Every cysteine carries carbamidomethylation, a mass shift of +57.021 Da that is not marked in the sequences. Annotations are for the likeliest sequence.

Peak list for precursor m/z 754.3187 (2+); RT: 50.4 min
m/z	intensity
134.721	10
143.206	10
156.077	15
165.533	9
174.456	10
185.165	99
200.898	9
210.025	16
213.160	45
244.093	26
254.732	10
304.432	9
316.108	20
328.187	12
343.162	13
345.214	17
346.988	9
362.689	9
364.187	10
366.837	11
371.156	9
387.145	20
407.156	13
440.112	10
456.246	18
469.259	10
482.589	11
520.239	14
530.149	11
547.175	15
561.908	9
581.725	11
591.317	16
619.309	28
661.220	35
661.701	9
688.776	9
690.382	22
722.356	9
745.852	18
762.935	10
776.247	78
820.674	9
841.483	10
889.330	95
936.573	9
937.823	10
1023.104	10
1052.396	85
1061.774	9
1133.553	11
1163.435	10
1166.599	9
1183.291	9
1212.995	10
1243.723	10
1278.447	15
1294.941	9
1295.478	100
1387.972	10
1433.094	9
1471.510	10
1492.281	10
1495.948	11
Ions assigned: {"y1 +H": 156.077, "y2 +C": 316.108, "y3 +A": 387.145, "y4 +C": 547.175, "y5 +N": 661.220, "y6 +D": 776.247, "y7 +L": 889.330, "y8 +Y": 1052.396, "y10 +DQ": 1295.478, "b2 +LV": 213.160, "b3 +D": 328.187, "b4 +Q": 456.246, "b5 +Y": 619.309, "y9-17": 1163.435, "y9-18^2+": 581.725, "y10-17": 1278.447, "y11-18^2+": 688.776, "a2": 185.165, "a5": 591.317, "internal DQ": 244.093, "internal VDQ": 343.162, "internal DQY": 407.156, "internal DQYL": 520.239}
Candidate: LVDQYLDNCACH
Reliability: 99%
Modifications: only the fixed ones; Formula: C62H94N18O22S2; Error: -0.2 ppm; Intensity explained: 65%; Backbone bonds with an ion: 10 of 11; Protein's organism: Dehalococcoides mccartyi; Precursor neutral mass: 1506.623 Da; Order not shown by the fragments: L1-V2

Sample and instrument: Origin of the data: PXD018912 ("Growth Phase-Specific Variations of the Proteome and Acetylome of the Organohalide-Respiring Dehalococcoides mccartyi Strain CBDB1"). This one is from Dehalococcoides mccartyi CBDB1. Conditions of this sample: strain: CBDB1; material: cells; medium: carbonate-buffered synthetic medium with acetate, hydrogen and 1,2,3-trichlorobenzene. Digestion: trypsin.